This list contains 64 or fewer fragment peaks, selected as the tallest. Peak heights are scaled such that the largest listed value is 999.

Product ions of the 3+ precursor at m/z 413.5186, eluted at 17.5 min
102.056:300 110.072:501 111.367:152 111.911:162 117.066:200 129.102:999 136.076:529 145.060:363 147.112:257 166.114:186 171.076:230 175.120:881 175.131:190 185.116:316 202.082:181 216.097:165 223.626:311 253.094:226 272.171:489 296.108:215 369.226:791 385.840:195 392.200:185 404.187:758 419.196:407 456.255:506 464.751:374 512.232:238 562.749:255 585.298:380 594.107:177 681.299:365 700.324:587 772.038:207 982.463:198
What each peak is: {"y1": 175.12, "y2": 272.17, "y3": 369.23, "y3 2+": 185.12, "y4": 456.26, "y5": 585.30, "y6": 700.32, "y7 2+": 419.20, "y9 2+": 512.23, "y10 2+": 562.75, "b2": 216.10, "internal DH": 253.09, "immonium E": 102.06, "immonium H": 110.07}
Peptide matches:
1) NTADHDESPPR [99%]
Calculated monoisotopic mass: 1237.5323 Da | Bonds covered: 9 of 10 | Neutral mass: 1237.534 Da | Order not shown by the fragments: A3-D4

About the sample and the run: The sample is from Homo sapiens. The study tests whether the SELENON p.Arg189Ter nonsense variant undergoes translational readthrough by looking for peptides downstream of the premature stop codon. HEK293 cells expressing wild-type or R189* SELENON, grown with sodium selenite, were analysed as whole-cell lysates and as FLAG immunoprecipitates, one run each. Recorded for this sample: strain: HEK293; material: cultured cells; genotype: expressing SELENON R189* nonsense variant (FLAG-tagged); treatment: sodium selenite; dose: 1 µM; extract: whole-cell lysate, gel-separated. Enzyme used for proteolysis: trypsin. Recorded with HCD fragmentation (instrument: Q Exactive).